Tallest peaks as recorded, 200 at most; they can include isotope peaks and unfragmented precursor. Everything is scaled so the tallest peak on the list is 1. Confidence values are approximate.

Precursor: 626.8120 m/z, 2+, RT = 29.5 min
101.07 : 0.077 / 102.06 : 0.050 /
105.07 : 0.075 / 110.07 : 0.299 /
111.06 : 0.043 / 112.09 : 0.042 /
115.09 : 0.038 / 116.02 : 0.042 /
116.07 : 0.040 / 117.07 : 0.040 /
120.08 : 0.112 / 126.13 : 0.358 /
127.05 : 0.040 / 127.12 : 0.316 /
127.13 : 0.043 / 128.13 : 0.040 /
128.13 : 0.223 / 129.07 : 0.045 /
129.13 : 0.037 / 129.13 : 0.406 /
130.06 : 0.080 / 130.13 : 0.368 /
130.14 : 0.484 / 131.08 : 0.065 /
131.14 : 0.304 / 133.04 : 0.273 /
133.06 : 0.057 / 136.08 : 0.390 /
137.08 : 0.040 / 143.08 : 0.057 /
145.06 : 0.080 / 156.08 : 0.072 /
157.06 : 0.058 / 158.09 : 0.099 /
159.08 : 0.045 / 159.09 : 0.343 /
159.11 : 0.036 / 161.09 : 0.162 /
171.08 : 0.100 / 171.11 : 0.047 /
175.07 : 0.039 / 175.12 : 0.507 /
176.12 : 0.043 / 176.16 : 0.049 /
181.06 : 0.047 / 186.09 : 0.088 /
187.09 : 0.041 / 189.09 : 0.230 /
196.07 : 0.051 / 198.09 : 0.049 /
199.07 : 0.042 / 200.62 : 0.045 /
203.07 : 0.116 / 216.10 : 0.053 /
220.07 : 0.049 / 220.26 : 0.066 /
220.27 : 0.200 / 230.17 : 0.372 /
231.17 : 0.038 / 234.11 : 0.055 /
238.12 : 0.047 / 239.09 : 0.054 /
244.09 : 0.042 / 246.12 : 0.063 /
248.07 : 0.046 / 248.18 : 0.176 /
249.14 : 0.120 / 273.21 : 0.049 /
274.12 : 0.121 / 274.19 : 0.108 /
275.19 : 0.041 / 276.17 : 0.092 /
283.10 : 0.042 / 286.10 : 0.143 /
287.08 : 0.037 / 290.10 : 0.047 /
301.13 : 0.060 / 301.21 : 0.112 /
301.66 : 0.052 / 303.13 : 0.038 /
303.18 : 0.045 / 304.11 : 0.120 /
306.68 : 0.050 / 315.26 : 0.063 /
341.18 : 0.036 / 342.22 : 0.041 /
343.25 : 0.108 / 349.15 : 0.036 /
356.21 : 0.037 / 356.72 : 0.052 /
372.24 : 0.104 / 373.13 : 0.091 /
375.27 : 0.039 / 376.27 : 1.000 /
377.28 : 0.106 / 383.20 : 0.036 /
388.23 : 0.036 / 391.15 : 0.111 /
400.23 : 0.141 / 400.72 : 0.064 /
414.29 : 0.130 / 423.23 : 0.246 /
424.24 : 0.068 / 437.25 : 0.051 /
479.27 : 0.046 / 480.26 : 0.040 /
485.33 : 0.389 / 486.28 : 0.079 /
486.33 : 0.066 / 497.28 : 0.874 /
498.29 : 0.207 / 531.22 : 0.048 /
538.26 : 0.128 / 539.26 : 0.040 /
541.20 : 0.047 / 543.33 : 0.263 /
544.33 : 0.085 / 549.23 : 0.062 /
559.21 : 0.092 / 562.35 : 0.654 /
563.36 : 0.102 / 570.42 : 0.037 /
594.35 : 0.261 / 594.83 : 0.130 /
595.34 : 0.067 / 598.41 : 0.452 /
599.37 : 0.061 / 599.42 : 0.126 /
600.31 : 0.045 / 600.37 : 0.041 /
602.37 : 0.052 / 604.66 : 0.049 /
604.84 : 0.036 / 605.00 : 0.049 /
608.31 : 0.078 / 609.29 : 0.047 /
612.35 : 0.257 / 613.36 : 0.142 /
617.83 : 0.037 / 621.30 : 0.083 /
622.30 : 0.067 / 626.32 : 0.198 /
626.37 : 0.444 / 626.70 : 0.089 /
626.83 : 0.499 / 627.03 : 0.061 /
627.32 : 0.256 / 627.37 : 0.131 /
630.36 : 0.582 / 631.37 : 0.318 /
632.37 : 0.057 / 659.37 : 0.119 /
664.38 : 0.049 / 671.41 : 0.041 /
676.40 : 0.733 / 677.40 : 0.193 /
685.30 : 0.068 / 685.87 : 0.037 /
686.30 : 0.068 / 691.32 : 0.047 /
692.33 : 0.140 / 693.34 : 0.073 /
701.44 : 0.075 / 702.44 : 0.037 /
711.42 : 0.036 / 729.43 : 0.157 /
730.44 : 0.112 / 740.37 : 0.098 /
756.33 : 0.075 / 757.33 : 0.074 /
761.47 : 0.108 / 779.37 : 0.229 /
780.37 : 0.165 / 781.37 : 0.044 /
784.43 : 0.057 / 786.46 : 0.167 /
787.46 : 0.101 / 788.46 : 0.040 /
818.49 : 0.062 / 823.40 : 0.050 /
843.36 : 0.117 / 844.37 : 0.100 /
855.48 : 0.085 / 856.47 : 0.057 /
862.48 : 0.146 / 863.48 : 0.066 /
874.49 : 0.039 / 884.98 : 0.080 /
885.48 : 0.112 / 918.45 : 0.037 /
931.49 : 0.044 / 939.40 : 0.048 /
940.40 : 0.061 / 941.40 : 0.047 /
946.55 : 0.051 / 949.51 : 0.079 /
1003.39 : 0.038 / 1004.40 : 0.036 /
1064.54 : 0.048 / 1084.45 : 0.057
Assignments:
376.27 y1
562.35 y2
676.40 y3
862.48 y4
949.51 y5
1064.54 y6
189.09 b2
304.11 b3
391.15 b4
659.37 y3-NH3
423.23 y4-NH3(2+)
171.08 b2-H2O
286.10 b3-H2O
373.13 b4-H2O
559.21 b5-H2O
161.09 a2
290.10 int. SDS
159.09 W immonium
230.17 intact tag
126.13 tag reporter
127.12 tag reporter
127.13 tag reporter
128.13 tag reporter
128.13 tag reporter
129.13 tag reporter
129.13 tag reporter
130.13 tag reporter
130.14 tag reporter
131.14 tag reporter
231.17 intact tag isotope
377.28 y1 isotope
563.36 y2 isotope
677.40 y3 isotope
863.48 y4 isotope
Candidate: TSDSWNWK(tmt)
Conf.: near certain, 99%
Molecular formula: C54[13C]4H82N13[15N]O17; Precursor mass error: +0.6 ppm; Backbone bonds with an ion: 6 of 7; Protein's organism: Oceanidesulfovibrio marinus; Order not fixed by the main ion series: T1-S2

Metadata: Taxon: Oceanidesulfovibrio marinus. Experimental condition: run type: fraction series; strain: CS1; material: cells. Cleaved with trypsin. Instrument = Q Exactive Plus; fragmentation = HCD.